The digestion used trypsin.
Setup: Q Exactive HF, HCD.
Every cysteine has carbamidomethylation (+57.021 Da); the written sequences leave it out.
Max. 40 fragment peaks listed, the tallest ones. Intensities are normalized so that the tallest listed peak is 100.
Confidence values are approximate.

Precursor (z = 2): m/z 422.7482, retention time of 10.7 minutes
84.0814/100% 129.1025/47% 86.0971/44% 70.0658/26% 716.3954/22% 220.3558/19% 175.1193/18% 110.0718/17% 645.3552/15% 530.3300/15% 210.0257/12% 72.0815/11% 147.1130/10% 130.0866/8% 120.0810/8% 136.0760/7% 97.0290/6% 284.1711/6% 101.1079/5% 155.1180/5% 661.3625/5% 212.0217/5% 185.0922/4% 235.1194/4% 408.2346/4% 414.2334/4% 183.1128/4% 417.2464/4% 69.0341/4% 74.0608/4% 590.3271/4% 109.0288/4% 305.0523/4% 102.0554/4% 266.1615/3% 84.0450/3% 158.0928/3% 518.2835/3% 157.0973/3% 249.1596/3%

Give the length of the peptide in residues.
Its length is 7 residues.

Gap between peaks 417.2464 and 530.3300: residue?
Between the peaks lies a gap of 113.0836, matching leucine or isoleucine (L/I), for which the residue mass is 113.0841.

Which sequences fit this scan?
KADIIER
Est. probability: 99%

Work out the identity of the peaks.
y1 = 175.12 | y3 = 417.25 | y4 = 530.33 | y5 = 645.36 | y6 = 716.40 | y1-NH3 = 158.09 | b2-NH3 = 183.11 | a1 = 101.11 | p-NH3^2+ = 414.23 | E-H2O immonium = 84.05 | K-NH3 immonium = 84.08 | L/I immonium = 86.10 | E immonium = 102.06

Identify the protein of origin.
RNA helicase (PF3D7_0810600, Q8IAU1), residues 657 to 663.

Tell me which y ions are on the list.
y1, y3, y4, y5 and y6.

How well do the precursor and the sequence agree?
The expected m/z is 422.7480, making the error +0.5 ppm.